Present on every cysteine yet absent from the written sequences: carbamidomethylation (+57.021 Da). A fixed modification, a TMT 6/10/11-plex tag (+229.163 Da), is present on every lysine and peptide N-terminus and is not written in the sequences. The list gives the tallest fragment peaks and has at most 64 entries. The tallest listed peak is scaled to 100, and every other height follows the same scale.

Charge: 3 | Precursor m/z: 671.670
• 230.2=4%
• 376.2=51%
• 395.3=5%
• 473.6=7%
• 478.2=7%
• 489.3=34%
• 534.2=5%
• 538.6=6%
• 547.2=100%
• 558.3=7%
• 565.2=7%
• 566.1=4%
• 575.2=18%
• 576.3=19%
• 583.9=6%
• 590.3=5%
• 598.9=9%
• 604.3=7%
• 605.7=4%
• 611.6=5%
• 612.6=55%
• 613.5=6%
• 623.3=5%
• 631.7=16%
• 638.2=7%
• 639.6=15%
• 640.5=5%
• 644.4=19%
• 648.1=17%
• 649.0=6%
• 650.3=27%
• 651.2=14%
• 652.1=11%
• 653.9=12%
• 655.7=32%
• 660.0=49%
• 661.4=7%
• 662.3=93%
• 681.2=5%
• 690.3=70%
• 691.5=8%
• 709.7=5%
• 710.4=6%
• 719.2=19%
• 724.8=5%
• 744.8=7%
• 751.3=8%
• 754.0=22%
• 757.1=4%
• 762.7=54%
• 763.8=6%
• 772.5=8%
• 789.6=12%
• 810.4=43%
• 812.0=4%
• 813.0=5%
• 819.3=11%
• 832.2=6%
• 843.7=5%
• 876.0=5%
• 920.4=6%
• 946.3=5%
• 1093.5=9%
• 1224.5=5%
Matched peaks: 547.2: b7^2+, 662.3: b9^2+, 690.3: y4, 612.6: b8^2+, 762.7: b11^2+, 376.2: y1, 810.4: b12-18^2+, 489.3: y2, 655.7: y9^2+, 754.0: b11-18^2+, 719.2: b10^2+, 576.3: y3, 789.6: y5, 1093.5: b7, 772.5: y5-17, 691.5: y4 M+1, 558.3: y3-18, 832.2: b5, 710.4: b10-18^2+, 395.3: y5^2+, 590.3: b3, 1224.5: b8, 946.3: b6
Leading candidate: ECANQNM(ox)MVNSLK (98%)
Mods: oxidation on M7
Chemical formula: C76[13C]8H143N21[15N]2O27S3
Explained intensity: 64%
Bond coverage: 10 of 12
Protein's organism: Paratrimastix pyriformis
Stretches of unproven order: E1-A3

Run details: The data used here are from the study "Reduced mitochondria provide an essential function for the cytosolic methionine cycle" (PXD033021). The sample was taken from Paratrimastix pyriformis. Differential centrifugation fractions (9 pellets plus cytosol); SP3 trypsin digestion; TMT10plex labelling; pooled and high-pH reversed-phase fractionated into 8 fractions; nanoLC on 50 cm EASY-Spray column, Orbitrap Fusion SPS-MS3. Sample details: material: cells; tmt channels: differential centrifugation subcellular fractions (LOPIT). The digestion used trypsin. The instrument in this experiment was Orbitrap Fusion; ions were fragmented by CID. Fragment tolerance: 0.5 m/z.